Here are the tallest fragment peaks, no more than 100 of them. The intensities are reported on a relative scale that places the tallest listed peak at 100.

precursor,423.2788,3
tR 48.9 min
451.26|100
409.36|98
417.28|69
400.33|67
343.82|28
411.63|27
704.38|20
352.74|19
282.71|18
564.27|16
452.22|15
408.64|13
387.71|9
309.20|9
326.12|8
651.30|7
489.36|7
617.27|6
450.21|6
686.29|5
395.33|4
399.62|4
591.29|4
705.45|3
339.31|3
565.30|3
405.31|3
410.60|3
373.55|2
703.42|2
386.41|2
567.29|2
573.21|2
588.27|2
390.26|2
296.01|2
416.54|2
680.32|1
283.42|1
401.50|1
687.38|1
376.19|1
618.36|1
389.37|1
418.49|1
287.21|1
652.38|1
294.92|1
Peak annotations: 451.26: y1; 409.36: b6++; 417.28: prec-H2O+++; 400.33: b6-H2O++; 343.82: b5-H2O++; 704.38: b5 or y4-H2O; 352.74: b5++ or y4-H2O++; 282.71: y2++; 564.27: y2; 452.22: y1 iso1; 309.20: b4++; 326.12: y3++; 651.30: y3; 617.27: b4; 686.29: b5-H2O; 565.30: y2 iso1; 687.38: b5-H2O iso1; 618.36: b4 iso1; 652.38: y3 iso1
Call: [TMTpro]-LGAASLK[TMTpro], 0.85; or anything else, 0.15
PTMs: a TMTpro tag on the N-terminus and a TMTpro tag on K7 | Explained intensity: 82% | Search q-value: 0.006 | From protein: Pre-mRNA-splicing factor ATP-dependent RNA helicase DHX16 (DHX16, O60231) | Location: 334-340 | Taxon: Homo sapiens | Neutral mass: 1266.815 Da

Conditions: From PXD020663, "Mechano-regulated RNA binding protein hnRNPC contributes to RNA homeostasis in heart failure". The material is from Homo sapiens. Digestion protease: trypsin. Precursors were fragmented using CID; instrument: Orbitrap Fusion Lumos. Expect fragment mass errors of up to 0.5 m/z.